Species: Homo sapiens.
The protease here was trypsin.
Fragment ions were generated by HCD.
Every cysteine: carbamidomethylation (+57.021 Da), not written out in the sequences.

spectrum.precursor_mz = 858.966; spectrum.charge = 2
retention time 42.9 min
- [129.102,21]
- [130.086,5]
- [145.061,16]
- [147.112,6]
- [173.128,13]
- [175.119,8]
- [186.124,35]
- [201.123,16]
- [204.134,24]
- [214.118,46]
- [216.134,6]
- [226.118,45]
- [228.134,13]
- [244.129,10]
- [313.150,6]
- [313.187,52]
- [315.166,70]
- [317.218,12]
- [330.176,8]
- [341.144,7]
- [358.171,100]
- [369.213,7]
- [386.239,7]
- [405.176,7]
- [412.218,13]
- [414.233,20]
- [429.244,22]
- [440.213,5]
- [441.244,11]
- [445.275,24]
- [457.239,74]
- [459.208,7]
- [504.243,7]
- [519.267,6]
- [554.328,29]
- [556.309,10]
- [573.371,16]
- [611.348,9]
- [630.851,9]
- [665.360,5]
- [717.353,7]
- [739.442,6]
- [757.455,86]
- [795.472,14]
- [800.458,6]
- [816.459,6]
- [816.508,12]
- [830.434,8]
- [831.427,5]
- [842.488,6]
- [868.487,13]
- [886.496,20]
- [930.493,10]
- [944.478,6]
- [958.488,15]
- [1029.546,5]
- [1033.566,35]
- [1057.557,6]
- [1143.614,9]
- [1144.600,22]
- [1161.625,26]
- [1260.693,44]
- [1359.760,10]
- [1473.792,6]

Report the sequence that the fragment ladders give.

The precursor's neutral mass is 1715.917 Da, given m/z 858.966 and charge 2+.

We read the y series from the C-terminus, starting from water plus a proton (19.018):
y1 147.112: +128.094 = K
y2 204.134: +57.022 = G
y3 317.218: +113.084 = L/I
y? 445.275: +128.057 = a gap, perhaps Q, or A + G
y? 573.371: +128.096 = K
y? 757.455: +184.084 = a gap, perhaps P + S
y? 886.496: +129.041 = E
y? 1033.566: +147.070 = F
y? 1161.625: +128.059 = Q
y? 1260.693: +99.068 = V
y? 1359.760: +99.067 = V
y? 1473.792: +114.032 = N
End of the y ladder to MH+: 243.13 = a gap, perhaps D + K, or R + S

Starting from a proton (1.007), the b series reads from the N-terminus:
b? 145.061: +144.054 = a gap, perhaps G + S
b? 244.129: +99.068 = V
b? 358.171: +114.042 = N
b? 457.239: +99.068 = V
b? 556.309: +99.070 = V
b? 831.427: +275.118 = a gap, perhaps F + Q, or K + M(+15.99)

What the steps support is [gap 144.054]VNVVQFE[gap 184.084]K[gap 128.057]LGK; they leave the rest open. L stands for leucine or isoleucine, which have the same mass.

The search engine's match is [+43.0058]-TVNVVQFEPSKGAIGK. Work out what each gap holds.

The gap of 144.054 is [+43.0058]-T, calculated 144.053.
The gap of 184.084 is PS, calculated 184.085.
The gap of 128.057 is GA, calculated 128.059.
Calculated mass 1715.921 Da; observed 1715.917 Da.

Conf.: 0.99
What each peak is:
b3: 358.171
y8: 757.455
b4: 457.239
int. VNV: 313.187
int. VN: 214.118
b2-H2O: 226.118
y12: 1260.693
y10: 1033.566
y2-H2O: 186.124
int. PSKGAI: 554.328
y11: 1161.625
y5: 445.275
y2: 204.134
y11-NH3: 1144.600
a4: 429.244
y1-H2O: 129.102
y9: 886.496
b1: 145.061
y6: 573.371
int. VQ: 228.134
y9-H2O: 868.487
y3: 317.218
int. NVVQ: 441.244
b5: 556.309
y13: 1359.760
b2: 244.129
y12^2: 630.851
y11-H2O: 1143.614
a3: 330.176
int. QFE: 405.176
b3-NH3: 341.144
int. VQFE: 504.243
a2: 216.134
y14: 1473.792
y1: 147.112
y8-H2O: 739.442
b4-NH3: 440.213
y1-NH3: 130.086
b7: 831.427